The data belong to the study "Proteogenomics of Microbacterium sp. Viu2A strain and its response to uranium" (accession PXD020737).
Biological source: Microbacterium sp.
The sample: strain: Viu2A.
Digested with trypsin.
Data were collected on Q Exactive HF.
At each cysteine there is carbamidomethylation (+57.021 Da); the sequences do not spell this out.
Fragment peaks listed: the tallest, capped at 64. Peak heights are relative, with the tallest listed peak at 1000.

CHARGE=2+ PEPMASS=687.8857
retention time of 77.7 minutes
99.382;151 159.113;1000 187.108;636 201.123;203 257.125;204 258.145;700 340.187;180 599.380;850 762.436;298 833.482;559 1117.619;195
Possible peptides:
  SVAANVAYPLELK	0.90
Modifications: none
Formula: C63H103N15O19
Calculated monoisotopic mass: 1373.7555 Da
Matched intensity: 93%
Bonds covered: 5 of 12
Measured neutral mass: 1373.757 Da
Residues the ladder does not order: S1-V2, A4-V6, P9-K13
Fragment matches:
159.113  a2
599.380  y5
258.145  b3
187.108  b2
833.482  y7
762.436  y6
257.125  int. AAN
1117.619  y10
340.187  int. PLE